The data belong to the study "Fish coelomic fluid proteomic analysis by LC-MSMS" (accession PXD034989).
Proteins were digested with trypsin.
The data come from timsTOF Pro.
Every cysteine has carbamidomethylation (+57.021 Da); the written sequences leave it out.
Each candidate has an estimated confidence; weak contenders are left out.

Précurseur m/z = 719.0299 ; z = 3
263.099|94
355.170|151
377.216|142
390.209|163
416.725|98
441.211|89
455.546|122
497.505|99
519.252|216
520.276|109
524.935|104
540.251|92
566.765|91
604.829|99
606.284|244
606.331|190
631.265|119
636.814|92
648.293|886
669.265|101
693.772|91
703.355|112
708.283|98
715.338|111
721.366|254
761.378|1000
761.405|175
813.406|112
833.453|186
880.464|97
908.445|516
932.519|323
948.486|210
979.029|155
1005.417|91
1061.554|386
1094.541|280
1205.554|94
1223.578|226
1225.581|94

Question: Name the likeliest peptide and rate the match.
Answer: IPPSPNNIVEWFIEEGGTR (secure)

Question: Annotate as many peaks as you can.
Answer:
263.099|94 ?
355.170|151 ?
377.216|142 b4-H2O+
390.209|163 y4+
416.725|98 ?
441.211|89 ?
455.546|122 ?
497.505|99 ?
519.252|216 y5+
520.276|109 ?
524.935|104 ?
540.251|92 ?
566.765|91 ?
604.829|99 ?
606.284|244 ?
606.331|190 b6+
631.265|119 y6-NH3+
636.814|92 ?
648.293|886 y6+
669.265|101 ?
693.772|91 ?
703.355|112 ?
708.283|98 ?
715.338|111 ?
721.366|254 ?
761.378|1000 y7+
761.405|175 ?
813.406|112 ?
833.453|186 b8+
880.464|97 ?
908.445|516 y8+
932.519|323 b9+
948.486|210 ?
979.029|155 ?
1005.417|91 ?
1061.554|386 b10+
1094.541|280 y9+
1205.554|94 y10-H2O+
1223.578|226 y10+
1225.581|94 ?

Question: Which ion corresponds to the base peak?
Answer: The peak at m/z 761.378 is y7+: the last 7 residues (IEEGGTR), charge 1+.